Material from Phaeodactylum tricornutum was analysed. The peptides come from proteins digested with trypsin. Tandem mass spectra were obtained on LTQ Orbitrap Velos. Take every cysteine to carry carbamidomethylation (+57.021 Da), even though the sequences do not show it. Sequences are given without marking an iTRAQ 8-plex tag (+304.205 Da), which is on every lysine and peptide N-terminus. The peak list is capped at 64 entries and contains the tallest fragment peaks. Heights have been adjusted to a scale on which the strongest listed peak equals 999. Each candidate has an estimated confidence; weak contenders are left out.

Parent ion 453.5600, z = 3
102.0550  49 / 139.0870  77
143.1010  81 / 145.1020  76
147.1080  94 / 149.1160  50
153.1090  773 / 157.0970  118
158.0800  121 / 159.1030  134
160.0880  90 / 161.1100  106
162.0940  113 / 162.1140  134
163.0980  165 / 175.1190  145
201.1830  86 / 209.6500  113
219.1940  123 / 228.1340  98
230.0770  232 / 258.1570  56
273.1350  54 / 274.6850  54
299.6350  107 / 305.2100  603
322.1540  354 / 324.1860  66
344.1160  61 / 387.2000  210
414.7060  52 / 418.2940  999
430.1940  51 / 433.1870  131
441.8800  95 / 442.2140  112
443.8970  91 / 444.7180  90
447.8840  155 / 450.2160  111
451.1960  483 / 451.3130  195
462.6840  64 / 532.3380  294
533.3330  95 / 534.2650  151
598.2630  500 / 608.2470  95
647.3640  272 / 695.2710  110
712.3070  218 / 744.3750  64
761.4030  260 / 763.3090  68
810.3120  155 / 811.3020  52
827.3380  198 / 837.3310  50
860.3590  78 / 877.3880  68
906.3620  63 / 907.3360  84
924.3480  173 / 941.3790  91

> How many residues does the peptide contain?
It has 8 residues.

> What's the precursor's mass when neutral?
(m/z − 1.00728) × 3 = 1357.658 Da.

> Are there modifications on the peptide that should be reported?
Yes, this peptide carries deamidation on Q6 and oxidation on M7.

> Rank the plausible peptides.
{"LNDNFQ[+0.9840]M[+15.9949]R": "98%"}

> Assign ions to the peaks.
175.1190 y1+, 322.1540 y2+, 451.1960 y3+, 598.2630 y4+, 299.6350 y4++, 712.3070 y5+, 827.3380 y6+, 941.3790 y7+, 418.2940 b1+, 532.3380 b2+, 647.3640 b3+, 761.4030 b4+, 258.1570 y2-CH4SO+, 387.2000 y3-CH4SO+, 433.1870 y3-H2O+, 534.2650 y4-CH4SO+, 810.3120 y6-NH3+, 924.3480 y7-NH3+, 462.6840 y7-NH3++, 744.3750 b4-NH3+, 447.8840 precursor-NH3+++, 230.0770 internal-ND, 305.2100 tag ion

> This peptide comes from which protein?
Carbamoyl phosphate synthase arginine-specific large chain (PHATRDRAFT_24195, B7GEG8), residues 1396 to 1403.

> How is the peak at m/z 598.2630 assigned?
The peak at m/z 598.2630 is y4+: the last 4 residues (FQMR), charge 1+.

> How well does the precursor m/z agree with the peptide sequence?
Computed m/z 453.5607, giving -1.6 ppm error.